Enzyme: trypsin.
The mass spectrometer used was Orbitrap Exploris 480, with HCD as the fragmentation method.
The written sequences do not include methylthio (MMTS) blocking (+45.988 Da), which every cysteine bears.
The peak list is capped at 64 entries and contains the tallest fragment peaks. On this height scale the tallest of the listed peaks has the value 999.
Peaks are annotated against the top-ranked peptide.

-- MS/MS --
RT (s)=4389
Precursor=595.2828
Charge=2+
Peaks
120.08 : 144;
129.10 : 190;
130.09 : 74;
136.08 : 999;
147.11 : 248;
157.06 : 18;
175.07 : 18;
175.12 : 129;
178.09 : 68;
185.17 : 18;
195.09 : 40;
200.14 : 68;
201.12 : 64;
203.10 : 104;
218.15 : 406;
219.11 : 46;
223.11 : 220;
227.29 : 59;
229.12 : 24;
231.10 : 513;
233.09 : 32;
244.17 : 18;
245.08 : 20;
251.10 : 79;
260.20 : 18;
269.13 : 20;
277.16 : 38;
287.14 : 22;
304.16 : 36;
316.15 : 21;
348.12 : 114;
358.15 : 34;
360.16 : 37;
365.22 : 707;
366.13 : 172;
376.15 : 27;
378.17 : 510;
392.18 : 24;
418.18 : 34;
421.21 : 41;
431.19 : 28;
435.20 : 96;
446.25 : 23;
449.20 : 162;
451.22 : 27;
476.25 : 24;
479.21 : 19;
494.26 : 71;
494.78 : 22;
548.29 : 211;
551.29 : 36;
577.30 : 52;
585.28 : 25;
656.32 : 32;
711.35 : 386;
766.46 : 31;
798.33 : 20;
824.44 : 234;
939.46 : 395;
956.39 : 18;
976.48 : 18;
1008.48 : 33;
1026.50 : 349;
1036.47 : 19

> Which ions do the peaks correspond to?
{"y1+": 175.12, "y2+": 304.16, "y3+": 435.20, "y4+": 548.29, "y5+": 711.35, "y6+": 824.44, "y7+": 939.46, "y8+": 1026.50, "b2+": 251.10, "b3+": 366.13, "b4+": 479.21, "y2-NH3+": 287.14, "y3-NH3+": 418.18, "y8-H2O+": 1008.48, "b2-H2O+": 233.09, "b3-H2O+": 348.12, "a2+": 223.11, "a4+": 451.22, "DL-CO internal": 201.12, "DL internal": 229.12, "LY internal": 277.16, "SDL internal": 316.15, "DLY internal": 392.18, "imm. Y": 136.08}

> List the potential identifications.
YSDLYLMER - very strong